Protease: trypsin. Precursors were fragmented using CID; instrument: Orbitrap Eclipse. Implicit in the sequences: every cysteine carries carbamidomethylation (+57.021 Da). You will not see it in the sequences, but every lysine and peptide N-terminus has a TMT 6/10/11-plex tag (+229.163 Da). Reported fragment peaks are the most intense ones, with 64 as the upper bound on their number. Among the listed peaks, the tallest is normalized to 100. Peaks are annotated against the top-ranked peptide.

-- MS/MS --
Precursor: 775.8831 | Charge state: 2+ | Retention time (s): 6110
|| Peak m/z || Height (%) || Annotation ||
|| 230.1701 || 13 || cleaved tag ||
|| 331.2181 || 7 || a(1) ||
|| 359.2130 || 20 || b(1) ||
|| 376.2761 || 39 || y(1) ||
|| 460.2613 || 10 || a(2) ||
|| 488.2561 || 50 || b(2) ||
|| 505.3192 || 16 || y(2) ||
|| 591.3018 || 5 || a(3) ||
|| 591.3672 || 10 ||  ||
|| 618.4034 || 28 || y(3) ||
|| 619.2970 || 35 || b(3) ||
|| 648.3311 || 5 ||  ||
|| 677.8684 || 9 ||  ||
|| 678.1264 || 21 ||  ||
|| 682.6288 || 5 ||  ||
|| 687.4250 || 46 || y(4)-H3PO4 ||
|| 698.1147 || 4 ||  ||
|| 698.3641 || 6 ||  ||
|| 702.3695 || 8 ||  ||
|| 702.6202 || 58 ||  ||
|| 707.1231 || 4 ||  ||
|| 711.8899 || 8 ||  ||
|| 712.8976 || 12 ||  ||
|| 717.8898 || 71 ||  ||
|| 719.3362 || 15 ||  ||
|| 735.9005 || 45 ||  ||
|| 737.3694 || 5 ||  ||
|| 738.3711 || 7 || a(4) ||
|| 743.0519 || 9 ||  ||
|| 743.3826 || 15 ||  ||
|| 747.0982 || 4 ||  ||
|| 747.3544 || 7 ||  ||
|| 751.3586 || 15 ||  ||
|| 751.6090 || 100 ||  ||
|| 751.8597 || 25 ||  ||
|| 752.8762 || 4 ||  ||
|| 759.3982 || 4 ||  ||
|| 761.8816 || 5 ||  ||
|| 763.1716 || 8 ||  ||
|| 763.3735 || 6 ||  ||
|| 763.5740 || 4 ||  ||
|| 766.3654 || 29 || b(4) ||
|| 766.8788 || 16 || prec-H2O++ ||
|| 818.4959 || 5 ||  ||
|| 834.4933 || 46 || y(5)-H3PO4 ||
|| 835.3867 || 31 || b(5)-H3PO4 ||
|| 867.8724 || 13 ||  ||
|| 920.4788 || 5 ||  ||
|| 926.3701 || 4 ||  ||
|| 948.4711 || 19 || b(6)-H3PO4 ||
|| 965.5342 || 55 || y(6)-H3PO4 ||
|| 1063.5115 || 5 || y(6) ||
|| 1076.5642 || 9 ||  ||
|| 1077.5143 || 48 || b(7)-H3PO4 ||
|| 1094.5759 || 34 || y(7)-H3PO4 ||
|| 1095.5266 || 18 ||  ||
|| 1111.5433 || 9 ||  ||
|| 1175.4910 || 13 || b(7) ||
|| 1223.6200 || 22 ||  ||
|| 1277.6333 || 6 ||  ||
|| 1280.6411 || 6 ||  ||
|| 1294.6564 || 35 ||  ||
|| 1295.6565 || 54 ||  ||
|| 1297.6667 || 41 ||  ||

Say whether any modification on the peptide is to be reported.
Modified: yes (phosphorylation on S5).

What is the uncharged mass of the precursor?
It comes to 1549.752 Da, via (m/z − 1.00728) × 2.

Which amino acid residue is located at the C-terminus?
Lysine [K].

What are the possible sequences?
EEMFS(ph)LEK
Probability correct: 0.99
Other possibilities: none close

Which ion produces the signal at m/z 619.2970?
The m/z 619.2970 peak is b(3), meaning the first 3 residues (EEM), charge 1+.

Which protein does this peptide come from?
Uncharacterized protein (PF3D7_0529800, Q8I3H0), residues 718 to 725.